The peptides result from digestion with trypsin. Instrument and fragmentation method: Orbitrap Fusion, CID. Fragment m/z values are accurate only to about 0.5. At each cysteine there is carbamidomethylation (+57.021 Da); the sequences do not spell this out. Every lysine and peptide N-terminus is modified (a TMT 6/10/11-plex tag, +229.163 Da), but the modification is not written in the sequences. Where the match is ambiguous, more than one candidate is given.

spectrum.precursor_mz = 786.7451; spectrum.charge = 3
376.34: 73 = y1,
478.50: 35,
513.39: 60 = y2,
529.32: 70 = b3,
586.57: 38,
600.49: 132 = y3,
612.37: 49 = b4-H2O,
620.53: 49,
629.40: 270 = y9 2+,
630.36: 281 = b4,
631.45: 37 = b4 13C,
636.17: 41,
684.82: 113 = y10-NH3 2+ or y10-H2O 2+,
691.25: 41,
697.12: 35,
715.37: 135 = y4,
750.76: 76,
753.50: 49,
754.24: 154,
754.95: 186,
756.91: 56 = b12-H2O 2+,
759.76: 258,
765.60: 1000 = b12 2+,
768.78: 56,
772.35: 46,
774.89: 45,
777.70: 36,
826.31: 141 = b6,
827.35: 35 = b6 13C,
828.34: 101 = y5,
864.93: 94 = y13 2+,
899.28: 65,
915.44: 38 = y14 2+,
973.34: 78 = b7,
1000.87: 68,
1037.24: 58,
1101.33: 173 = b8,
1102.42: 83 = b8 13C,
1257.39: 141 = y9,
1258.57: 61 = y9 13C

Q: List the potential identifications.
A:
* DLATPVM[+15.9949]QPCTALDSHK, 0.99

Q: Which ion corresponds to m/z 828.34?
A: The signal at m/z 828.34 corresponds to y5, namely the last 5 residues (LDSHK), charge 1+.

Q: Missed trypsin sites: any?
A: It has none.

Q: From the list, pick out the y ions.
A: y1, y2, y3, y4, y5, y9, y13 and y14.

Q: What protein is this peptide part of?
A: Gamma-taxilin (TXLNG, Q9NUQ3), residues 471 to 487.